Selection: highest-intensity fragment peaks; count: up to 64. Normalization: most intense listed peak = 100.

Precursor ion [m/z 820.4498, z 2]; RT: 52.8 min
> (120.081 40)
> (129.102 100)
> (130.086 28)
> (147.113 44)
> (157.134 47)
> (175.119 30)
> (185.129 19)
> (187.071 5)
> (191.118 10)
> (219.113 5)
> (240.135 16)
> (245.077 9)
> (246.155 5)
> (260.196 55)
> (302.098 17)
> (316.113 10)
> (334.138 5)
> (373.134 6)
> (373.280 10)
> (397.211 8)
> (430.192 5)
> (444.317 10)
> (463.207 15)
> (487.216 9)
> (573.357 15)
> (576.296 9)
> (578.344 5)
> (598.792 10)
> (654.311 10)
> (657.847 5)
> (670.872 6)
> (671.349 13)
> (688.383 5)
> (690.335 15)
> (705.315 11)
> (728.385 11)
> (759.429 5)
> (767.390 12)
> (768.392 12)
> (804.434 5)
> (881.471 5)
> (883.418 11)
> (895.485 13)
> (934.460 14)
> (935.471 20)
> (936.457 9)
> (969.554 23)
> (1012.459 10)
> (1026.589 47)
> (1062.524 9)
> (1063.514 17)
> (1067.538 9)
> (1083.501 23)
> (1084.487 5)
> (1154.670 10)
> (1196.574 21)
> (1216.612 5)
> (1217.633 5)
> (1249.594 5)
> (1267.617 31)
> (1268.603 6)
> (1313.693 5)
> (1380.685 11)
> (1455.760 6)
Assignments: 129.102 is y1-H2O, 260.196 is y2, 157.134 is a2, 1026.589 is y10, 147.113 is y1, 1267.617 is b13, 130.086 is y1-NH3, 969.554 is y9, 1196.574 is b12, 935.471 is b10-NH3, 185.129 is b2, 302.098 is internal-N[+0.9840]GE, 573.357 is y5, 768.392 is b8, 728.385 is y14^2, 1380.685 is b14, 316.113 is internal-ADE, 1154.670 is y11, 654.311 is b7-NH3, 444.317 is y4, 598.792 is b12^2, 373.280 is y3, 1067.538 is b11, 245.077 is internal-DE, 1455.760 is y14, 670.872 is y13^2, 1249.594 is b13-H2O, 881.471 is b9, 187.071 is internal-GE, 430.192 is internal-N[+0.9840]GEK, 688.383 is y6, 759.429 is y7
Plausible peptides:
  ALN[+0.9840]GEKGPLADEAIIK	0.99
Mods: deamidation on N3 | Elemental formula: C72H122N18O25 | Precursor error: +1.3 ppm | Matched intensity: 64% | Backbone bonds with an ion: 13 of 15 | Measured neutral mass: 1638.885 Da

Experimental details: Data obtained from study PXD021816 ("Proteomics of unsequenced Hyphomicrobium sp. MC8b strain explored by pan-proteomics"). Sample from Hyphomicrobium sp. MC8b. Sample details: strain: MC8b; material: cells; medium: mineral minimal medium; time: exponential phase; genome: PRJEB40967. The proteins underwent trypsin digestion. Acquisition instrument: Q Exactive HF.